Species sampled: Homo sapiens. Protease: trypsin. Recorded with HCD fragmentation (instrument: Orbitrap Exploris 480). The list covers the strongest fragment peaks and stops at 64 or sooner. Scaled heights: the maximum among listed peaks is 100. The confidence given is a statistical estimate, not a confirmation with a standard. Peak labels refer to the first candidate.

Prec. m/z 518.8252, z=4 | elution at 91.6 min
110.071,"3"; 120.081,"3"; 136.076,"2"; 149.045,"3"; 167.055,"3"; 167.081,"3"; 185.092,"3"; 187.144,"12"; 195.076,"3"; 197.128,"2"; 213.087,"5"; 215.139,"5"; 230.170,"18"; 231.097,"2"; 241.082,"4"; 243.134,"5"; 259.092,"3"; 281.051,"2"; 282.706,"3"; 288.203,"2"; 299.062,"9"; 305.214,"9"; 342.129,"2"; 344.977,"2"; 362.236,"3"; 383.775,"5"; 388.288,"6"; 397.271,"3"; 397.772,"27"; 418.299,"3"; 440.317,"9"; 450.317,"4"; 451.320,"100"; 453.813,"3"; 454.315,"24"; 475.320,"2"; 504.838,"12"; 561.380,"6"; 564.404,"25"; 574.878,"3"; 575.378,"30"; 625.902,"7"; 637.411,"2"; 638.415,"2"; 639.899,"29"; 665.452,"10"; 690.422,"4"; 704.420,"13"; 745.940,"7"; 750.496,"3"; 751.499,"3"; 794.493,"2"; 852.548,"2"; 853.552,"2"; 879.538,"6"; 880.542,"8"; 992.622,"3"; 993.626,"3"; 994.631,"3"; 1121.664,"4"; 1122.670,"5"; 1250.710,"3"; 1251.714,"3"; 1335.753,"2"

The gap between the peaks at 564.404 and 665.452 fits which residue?
The spacing comes out at 101.048. That corresponds to threonine (T), residue mass 101.048.

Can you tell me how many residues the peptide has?
Number of residues: 10.

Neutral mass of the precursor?
2071.272 Da, the result of (m/z minus 1.00728) times 4.

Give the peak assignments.
451.320 [y1]; 564.404 [y2]; 282.706 [y2²⁺]; 665.452 [y3]; 794.493 [y4]; 362.236 [b1]; 397.772 [b2²⁺]; 454.315 [b3²⁺]; 575.378 [b5²⁺]; 639.899 [b6²⁺]; 704.420 [b7²⁺]; 745.940 [b8-H2O²⁺]; 187.144 [TI-CO internal]; 197.128 [TI-H2O internal]; 213.087 [ET-H2O internal]; 215.139 [TI internal]; 231.097 [ET internal]; 241.082 [EE-H2O internal]; 243.134 [IE internal]; 259.092 [EE internal]; 305.214 [tag ion]

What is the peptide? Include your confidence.
* [TMTpro]-GK[TMTpro]IELEETIK[TMTpro]	firm, 99%

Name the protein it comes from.
NADH dehydrogenase [ubiquinone] 1 alpha subcomplex subunit 6 (NDUFA6, P56556), residues 86 to 95.

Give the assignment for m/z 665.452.
Ion y3 is the peak at m/z 665.452: the last 3 residues (TIK), charge 1+.

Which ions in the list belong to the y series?
y1, y2, y3 and y4.